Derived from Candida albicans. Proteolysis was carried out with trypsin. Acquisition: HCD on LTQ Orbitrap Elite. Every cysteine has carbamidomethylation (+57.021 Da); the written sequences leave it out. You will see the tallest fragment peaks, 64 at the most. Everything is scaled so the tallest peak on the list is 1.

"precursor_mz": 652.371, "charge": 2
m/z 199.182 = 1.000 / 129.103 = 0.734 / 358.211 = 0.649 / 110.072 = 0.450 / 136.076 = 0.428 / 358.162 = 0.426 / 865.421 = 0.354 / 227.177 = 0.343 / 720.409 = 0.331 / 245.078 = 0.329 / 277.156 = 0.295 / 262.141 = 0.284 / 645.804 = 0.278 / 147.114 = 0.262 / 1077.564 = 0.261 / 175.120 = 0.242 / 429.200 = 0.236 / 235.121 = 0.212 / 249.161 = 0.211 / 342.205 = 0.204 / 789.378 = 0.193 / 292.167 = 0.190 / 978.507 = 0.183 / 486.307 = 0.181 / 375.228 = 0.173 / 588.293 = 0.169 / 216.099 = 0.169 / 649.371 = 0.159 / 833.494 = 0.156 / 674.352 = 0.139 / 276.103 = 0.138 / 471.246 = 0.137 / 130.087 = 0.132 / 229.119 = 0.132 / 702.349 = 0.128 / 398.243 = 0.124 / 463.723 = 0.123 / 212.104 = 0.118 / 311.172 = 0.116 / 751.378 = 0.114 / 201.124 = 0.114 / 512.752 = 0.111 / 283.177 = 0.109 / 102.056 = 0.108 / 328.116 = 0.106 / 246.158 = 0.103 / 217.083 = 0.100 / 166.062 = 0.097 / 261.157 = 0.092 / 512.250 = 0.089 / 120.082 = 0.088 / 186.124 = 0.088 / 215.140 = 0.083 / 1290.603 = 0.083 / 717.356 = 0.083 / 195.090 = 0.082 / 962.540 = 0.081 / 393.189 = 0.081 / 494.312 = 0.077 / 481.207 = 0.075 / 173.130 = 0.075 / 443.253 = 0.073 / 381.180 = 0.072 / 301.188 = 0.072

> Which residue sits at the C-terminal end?
Lysine (K)

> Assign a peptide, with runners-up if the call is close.
LLN(+0.98)ELAYKPNK - 99%

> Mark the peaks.
| m/z | ion |
|---|---|
| 147.114 | y1 |
| 261.157 | y2 |
| 358.211 | y3 |
| 486.307 | y4 |
| 649.371 | y5 |
| 720.409 | y6 |
| 833.494 | y7 |
| 962.540 | y8 |
| 1077.564 | y9 |
| 227.177 | b2 |
| 342.205 | b3 |
| 471.246 | b4 |
| 129.103 | y1-H2O |
| 130.087 | y1-NH3 |
| 199.182 | a2 |
| 443.253 | a4 |
| 358.162 | internal LN(+0.98)E |
| 429.200 | internal N(+0.98)ELA |
| 102.056 | imm E |
| 136.076 | imm Y |

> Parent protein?
Cytochrome c oxidase subunit (COX13, Q5ALV9), residues 23 to 33.

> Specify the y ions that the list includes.
y1, y2, y3, y4, y5, y6, y7, y8 and y9.